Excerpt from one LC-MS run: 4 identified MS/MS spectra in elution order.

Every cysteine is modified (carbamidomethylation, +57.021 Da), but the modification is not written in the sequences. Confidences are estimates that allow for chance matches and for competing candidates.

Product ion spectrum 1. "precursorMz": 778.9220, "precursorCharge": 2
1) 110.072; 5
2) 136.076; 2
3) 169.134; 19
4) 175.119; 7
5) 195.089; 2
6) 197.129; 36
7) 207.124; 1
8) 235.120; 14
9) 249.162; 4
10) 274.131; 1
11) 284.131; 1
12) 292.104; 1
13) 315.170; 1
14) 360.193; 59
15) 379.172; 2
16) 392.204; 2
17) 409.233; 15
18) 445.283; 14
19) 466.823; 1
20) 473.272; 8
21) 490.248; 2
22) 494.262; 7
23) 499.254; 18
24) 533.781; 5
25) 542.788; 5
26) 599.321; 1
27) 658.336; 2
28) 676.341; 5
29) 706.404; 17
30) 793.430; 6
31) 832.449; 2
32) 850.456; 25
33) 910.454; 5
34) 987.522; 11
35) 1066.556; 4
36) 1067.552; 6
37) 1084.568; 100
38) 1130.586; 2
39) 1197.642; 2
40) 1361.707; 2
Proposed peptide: PVYLPHGSPTVPHR
Confidence in the match: near certain, 99%
Formula: C72H109N21O18; Bonds covered: 9 of 13; Precursor neutral mass: 1555.829 Da; Residues the ladder does not order: P1-V2, P9-V11, P12-H13
Peak annotations:
1) 110.072; 5 = imm. H
2) 136.076; 2 = imm. Y
3) 169.134; 19 = a(2)
4) 175.119; 7 = y(1)
5) 195.089; 2 = internal-HG
6) 197.129; 36 = b(2)
7) 207.124; 1 = internal-PH-CO
8) 235.120; 14 = internal-PH
9) 249.162; 4 = n/a
10) 274.131; 1 = n/a
11) 284.131; 1 = n/a
12) 292.104; 1 = n/a
13) 315.170; 1 = n/a
14) 360.193; 59 = b(3)
15) 379.172; 2 = internal-PHGS
16) 392.204; 2 = y(3)-NH3
17) 409.233; 15 = y(3)
18) 445.283; 14 = a(4)
19) 466.823; 1 = n/a
20) 473.272; 8 = b(4)
21) 490.248; 2 = n/a
22) 494.262; 7 = y(9)^2
23) 499.254; 18 = n/a
24) 533.781; 5 = y(10)-H2O^2
25) 542.788; 5 = y(10)^2
26) 599.321; 1 = y(11)^2
27) 658.336; 2 = n/a
28) 676.341; 5 = n/a
29) 706.404; 17 = y(6)
30) 793.430; 6 = y(7)
31) 832.449; 2 = y(8)-H2O
32) 850.456; 25 = y(8)
33) 910.454; 5 = n/a
34) 987.522; 11 = y(9)
35) 1066.556; 4 = y(10)-H2O
36) 1067.552; 6 = y(10)-NH3
37) 1084.568; 100 = y(10)
38) 1130.586; 2 = n/a
39) 1197.642; 2 = y(11)
40) 1361.707; 2 = n/a

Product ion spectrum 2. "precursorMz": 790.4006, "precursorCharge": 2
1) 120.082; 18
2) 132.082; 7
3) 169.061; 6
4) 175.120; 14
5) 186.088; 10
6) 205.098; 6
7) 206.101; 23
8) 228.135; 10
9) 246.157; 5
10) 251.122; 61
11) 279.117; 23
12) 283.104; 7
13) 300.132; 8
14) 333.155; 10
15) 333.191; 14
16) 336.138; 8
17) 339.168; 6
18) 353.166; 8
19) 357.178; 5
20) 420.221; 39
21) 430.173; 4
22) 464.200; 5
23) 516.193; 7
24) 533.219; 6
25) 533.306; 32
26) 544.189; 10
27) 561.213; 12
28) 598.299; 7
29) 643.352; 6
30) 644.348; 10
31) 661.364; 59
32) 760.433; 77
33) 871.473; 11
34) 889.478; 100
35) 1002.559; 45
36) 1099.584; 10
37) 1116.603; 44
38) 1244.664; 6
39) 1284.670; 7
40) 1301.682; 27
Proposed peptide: MFGQNLEVQLSSAR
Confidence in the match: near certain, 99%
Formula: C67H110N20O22S; Bonds covered: 12 of 13; Precursor neutral mass: 1578.787 Da; Residues the ladder does not order: M1-F2
Peak annotations:
1) 120.082; 18 = imm. F
2) 132.082; 7 = n/a
3) 169.061; 6 = n/a
4) 175.120; 14 = y(1)
5) 186.088; 10 = internal-GQ
6) 205.098; 6 = internal-FG
7) 206.101; 23 = n/a
8) 228.135; 10 = internal-NL
9) 246.157; 5 = y(2)
10) 251.122; 61 = a(2)
11) 279.117; 23 = b(2)
12) 283.104; 7 = n/a
13) 300.132; 8 = internal-GQN
14) 333.155; 10 = internal-FGQ
15) 333.191; 14 = y(3)
16) 336.138; 8 = b(3)
17) 339.168; 6 = internal-NLE-H2O
18) 353.166; 8 = n/a
19) 357.178; 5 = internal-NLE
20) 420.221; 39 = y(4)
21) 430.173; 4 = n/a
22) 464.200; 5 = b(4)
23) 516.193; 7 = n/a
24) 533.219; 6 = n/a
25) 533.306; 32 = y(5)
26) 544.189; 10 = n/a
27) 561.213; 12 = b(5)-NH3
28) 598.299; 7 = n/a
29) 643.352; 6 = y(6)-H2O
30) 644.348; 10 = n/a
31) 661.364; 59 = y(6)
32) 760.433; 77 = y(7)
33) 871.473; 11 = y(8)-H2O
34) 889.478; 100 = y(8)
35) 1002.559; 45 = y(9)
36) 1099.584; 10 = y(10)-NH3
37) 1116.603; 44 = y(10)
38) 1244.664; 6 = y(11)
39) 1284.670; 7 = n/a
40) 1301.682; 27 = y(12)

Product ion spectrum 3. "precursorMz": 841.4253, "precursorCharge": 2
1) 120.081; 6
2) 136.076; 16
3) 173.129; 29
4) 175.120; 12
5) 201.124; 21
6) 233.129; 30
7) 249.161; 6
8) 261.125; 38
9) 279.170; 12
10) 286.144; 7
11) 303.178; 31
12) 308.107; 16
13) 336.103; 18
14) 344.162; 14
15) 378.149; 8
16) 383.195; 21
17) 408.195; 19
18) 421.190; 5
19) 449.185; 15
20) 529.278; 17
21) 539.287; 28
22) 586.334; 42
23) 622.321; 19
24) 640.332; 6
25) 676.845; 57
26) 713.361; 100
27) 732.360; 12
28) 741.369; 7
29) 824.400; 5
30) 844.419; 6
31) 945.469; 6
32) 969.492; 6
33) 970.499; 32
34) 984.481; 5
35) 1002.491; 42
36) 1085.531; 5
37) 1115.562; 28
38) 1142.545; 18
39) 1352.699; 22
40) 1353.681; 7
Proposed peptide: TVEPLGDKEPSPEQR
Confidence in the match: near certain, 99%
Formula: C71H116N20O27; Bonds covered: 9 of 14; Precursor neutral mass: 1680.836 Da; Residues the ladder does not order: T1-V2, P4-L5, K8-E9, P10-S11, P12-E13
Peak annotations:
1) 120.081; 6 = n/a
2) 136.076; 16 = n/a
3) 173.129; 29 = a(2)
4) 175.120; 12 = y(1)
5) 201.124; 21 = b(2)
6) 233.129; 30 = n/a
7) 249.161; 6 = n/a
8) 261.125; 38 = n/a
9) 279.170; 12 = n/a
10) 286.144; 7 = internal-LGD
11) 303.178; 31 = y(2)
12) 308.107; 16 = n/a
13) 336.103; 18 = n/a
14) 344.162; 14 = n/a
15) 378.149; 8 = n/a
16) 383.195; 21 = internal-PLGD
17) 408.195; 19 = n/a
18) 421.190; 5 = n/a
19) 449.185; 15 = n/a
20) 529.278; 17 = y(4)
21) 539.287; 28 = n/a
22) 586.334; 42 = n/a
23) 622.321; 19 = n/a
24) 640.332; 6 = internal-PLGDKE
25) 676.845; 57 = y(12)^2
26) 713.361; 100 = y(6)
27) 732.360; 12 = y(13)-H2O^2
28) 741.369; 7 = y(13)^2
29) 824.400; 5 = y(7)-H2O
30) 844.419; 6 = n/a
31) 945.469; 6 = n/a
32) 969.492; 6 = b(9)
33) 970.499; 32 = y(8)
34) 984.481; 5 = n/a
35) 1002.491; 42 = n/a
36) 1085.531; 5 = y(9)
37) 1115.562; 28 = n/a
38) 1142.545; 18 = y(10)
39) 1352.699; 22 = y(12)
40) 1353.681; 7 = n/a

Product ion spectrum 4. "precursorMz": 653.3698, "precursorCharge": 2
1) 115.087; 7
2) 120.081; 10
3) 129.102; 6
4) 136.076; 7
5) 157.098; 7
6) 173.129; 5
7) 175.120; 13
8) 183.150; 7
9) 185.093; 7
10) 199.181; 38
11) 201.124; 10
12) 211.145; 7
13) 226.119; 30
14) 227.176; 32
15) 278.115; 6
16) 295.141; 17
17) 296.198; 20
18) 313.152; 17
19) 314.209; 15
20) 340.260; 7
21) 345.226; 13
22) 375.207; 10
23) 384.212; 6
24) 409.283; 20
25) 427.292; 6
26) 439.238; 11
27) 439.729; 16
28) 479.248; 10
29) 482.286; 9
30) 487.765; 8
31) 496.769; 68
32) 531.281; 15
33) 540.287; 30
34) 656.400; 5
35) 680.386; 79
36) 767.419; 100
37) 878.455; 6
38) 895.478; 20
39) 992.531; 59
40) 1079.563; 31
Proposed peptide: LLSPQSPTHGLR
Confidence in the match: near certain, 99%
Formula: C57H96N18O17; Bonds covered: 8 of 11; Precursor neutral mass: 1304.725 Da; Residues the ladder does not order: P7-T8, G10-L11
Peak annotations:
1) 115.087; 7 = n/a
2) 120.081; 10 = n/a
3) 129.102; 6 = n/a
4) 136.076; 7 = n/a
5) 157.098; 7 = internal-SP-CO
6) 173.129; 5 = internal-LS-CO
7) 175.120; 13 = y(1)
8) 183.150; 7 = n/a
9) 185.093; 7 = internal-SP
10) 199.181; 38 = a(2)
11) 201.124; 10 = internal-LS
12) 211.145; 7 = n/a
13) 226.119; 30 = internal-PQ
14) 227.176; 32 = b(2)
15) 278.115; 6 = n/a
16) 295.141; 17 = internal-SPQ-H2O
17) 296.198; 20 = b(3)-H2O
18) 313.152; 17 = internal-SPQ
19) 314.209; 15 = b(3)
20) 340.260; 7 = n/a
21) 345.226; 13 = y(3)
22) 375.207; 10 = y(7)-H2O^2
23) 384.212; 6 = y(7)^2
24) 409.283; 20 = n/a
25) 427.292; 6 = n/a
26) 439.238; 11 = y(8)-H2O^2
27) 439.729; 16 = y(8)-NH3^2
28) 479.248; 10 = n/a
29) 482.286; 9 = y(4)
30) 487.765; 8 = y(9)-H2O^2
31) 496.769; 68 = y(9)^2
32) 531.281; 15 = y(10)-H2O^2
33) 540.287; 30 = y(10)^2
34) 656.400; 5 = n/a
35) 680.386; 79 = y(6)
36) 767.419; 100 = y(7)
37) 878.455; 6 = y(8)-NH3
38) 895.478; 20 = y(8)
39) 992.531; 59 = y(9)
40) 1079.563; 31 = y(10)

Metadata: The analysed material came from Homo sapiens. The data were collected using HCD fragmentation.